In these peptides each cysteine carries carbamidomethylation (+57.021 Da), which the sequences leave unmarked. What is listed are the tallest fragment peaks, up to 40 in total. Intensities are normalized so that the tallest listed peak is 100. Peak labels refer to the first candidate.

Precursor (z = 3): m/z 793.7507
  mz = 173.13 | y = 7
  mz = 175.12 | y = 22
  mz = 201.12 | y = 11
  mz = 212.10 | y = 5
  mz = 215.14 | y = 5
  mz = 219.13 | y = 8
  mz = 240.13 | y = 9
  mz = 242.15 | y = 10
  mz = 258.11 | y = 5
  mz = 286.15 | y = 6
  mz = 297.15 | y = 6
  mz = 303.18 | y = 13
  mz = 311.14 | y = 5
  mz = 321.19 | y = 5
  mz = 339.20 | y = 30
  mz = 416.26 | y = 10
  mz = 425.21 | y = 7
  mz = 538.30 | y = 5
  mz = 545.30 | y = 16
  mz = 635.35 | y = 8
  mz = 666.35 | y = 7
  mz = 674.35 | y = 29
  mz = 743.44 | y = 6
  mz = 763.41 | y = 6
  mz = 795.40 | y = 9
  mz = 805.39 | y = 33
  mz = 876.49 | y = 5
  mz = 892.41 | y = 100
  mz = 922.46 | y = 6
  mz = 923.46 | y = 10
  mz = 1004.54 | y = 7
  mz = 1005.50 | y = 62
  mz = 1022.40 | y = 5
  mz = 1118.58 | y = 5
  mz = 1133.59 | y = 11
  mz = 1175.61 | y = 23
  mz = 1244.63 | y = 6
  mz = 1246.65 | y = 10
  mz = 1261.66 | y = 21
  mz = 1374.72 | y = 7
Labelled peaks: y1 +R (175.12), y2 +Q (303.18), y3 +L (416.26), y4 +E (545.30), y5 +E (674.35), y6 +M (805.39), y7 +S (892.41), y8 +L (1005.50), y9 +I (1118.58), y10 +G (1175.61), y11 +A (1246.65), b2 +[-17.0265]-QK (240.13), b3 +V (339.20), b6 +PAQ (635.35), b7 +Q (763.41), b8 +L (876.49), b9 +Q (1004.54), b10 +E (1133.59), b12 +AG (1261.66), b13 +I (1374.72), y2-NH3 (286.15), b3-H2O (321.19), b12-NH3 (1244.63), LS-CO internal (173.13), LS internal (201.12), QL internal (242.15), QE internal (258.11), PAQ internal (297.15), PAQQ internal (425.21), PAQQL internal (538.30), PAQQLQ internal (666.35)
Candidate peptides: {"[-17.0265]-QKVPAQQLQEAGILSMEELQR": 0.99}
Chemical formula: C102H171N29O34S; Theoretical neutral mass: 2378.2264 Da; Precursor mass error: +1.6 ppm; Explained intensity: 90%; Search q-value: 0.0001; Neutral mass: 2378.230 Da

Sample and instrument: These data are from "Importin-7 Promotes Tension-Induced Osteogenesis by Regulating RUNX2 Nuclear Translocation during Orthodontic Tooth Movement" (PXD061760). Taxonomy: Rattus norvegicus. The sample: material: bone marrow mesenchymal stem cells (lysate); pull-down: IgG control; extract: immunoprecipitate. Enzyme: trypsin. The spectra were recorded on Q Exactive. These are deconvoluted peaks, so an ion of higher charge, the precursor included, can appear at its 1+ m/z.